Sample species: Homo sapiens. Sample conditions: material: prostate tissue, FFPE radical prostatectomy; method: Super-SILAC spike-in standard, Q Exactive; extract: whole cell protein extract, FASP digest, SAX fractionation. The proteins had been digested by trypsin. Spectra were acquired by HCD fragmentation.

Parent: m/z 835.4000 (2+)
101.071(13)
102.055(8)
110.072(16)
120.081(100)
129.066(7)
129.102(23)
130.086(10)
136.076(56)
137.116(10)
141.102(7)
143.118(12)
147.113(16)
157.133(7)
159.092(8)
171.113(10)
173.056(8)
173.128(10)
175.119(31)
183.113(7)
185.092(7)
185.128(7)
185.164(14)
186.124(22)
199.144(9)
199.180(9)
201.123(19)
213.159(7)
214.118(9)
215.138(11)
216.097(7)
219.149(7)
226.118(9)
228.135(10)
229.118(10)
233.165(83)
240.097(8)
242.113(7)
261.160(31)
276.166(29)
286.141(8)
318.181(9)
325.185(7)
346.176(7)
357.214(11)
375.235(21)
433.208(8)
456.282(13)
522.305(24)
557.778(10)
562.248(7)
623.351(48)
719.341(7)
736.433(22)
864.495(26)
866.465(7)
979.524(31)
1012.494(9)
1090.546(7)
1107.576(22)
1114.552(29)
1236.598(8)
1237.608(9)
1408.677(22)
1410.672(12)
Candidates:
1) FLGDEQDQITFVTR via the M+1 peak (0.90)
Chemical formula: C74H113N19O25; Calculated mass: 1667.8155 Da; Backbone bonds with an ion: 12 of 13; Source protein: E3 ubiquitin-protein ligase HUWE1 (HUWE1, Q7Z6Z7); Location: 418-431; Taxon: Homo sapiens; Precursor neutral mass: 1668.785 Da (M+1 peak); Order taken from the database: F1-L2
Assignments: 120.081 is immonium F; 233.165 is a2; 623.351 is y5; 261.160 is b2; 979.524 is y8; 175.119 is y1; 276.166 is y2; 864.495 is y7; 522.305 is y4; 1107.576 is y9; 1408.677 is y12; 736.433 is y6; 375.235 is y3; 201.123 is int(VT); 101.071 is immonium Q; 143.118 is int(LG-CO); 215.138 is int(IT); 171.113 is int(LG); 173.128 is int(VT-CO); 318.181 is b3; 102.055 is immonium E; 173.056 is int(GD); 433.208 is b4; 286.141 is int(LGD); 183.113 is int(VT-H2O); 1090.546 is y9-NH3; 562.248 is b5